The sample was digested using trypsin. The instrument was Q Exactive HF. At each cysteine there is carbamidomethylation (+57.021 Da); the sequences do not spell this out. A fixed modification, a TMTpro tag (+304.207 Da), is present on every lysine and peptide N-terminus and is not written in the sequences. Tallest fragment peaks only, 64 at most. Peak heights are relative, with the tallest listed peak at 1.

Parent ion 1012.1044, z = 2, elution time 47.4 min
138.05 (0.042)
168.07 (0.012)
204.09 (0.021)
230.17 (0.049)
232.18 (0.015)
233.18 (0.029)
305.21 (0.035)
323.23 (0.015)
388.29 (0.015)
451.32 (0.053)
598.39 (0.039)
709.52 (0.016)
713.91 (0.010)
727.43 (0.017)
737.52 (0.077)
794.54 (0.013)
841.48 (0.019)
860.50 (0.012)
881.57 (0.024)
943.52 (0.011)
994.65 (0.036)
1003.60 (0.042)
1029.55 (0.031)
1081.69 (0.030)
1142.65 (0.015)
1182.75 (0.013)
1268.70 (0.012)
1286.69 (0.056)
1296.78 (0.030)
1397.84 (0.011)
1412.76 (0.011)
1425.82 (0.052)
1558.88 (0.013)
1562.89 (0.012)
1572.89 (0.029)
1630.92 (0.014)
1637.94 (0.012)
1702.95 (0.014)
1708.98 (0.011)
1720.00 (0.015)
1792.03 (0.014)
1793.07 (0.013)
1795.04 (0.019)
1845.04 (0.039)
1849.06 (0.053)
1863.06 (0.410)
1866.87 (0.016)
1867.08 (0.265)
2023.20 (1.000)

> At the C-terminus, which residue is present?
Lysine (K).

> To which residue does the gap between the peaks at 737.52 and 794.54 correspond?
Peak-to-peak difference 57.02; matches glycine (G), residue mass 57.02.

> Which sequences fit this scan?
KGSLSTNEFK
Match confidence: confident
Also possible: n/a

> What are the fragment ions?
451.32 = y1, 598.39 = y2, 727.43 = y3, 841.48 = y4, 1029.55 = y6, 1286.69 = y9, 737.52 = b1, 794.54 = b2, 881.57 = b3, 994.65 = b4, 1081.69 = b5, 1296.78 = b7, 1425.82 = b8, 1572.89 = b9, 709.52 = a1, 1003.60 = prec-17^2, 2023.20 = prec, 305.21 = tag ion

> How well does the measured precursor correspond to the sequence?
m/z (calc) = 1012.1038; error = +0.6 ppm.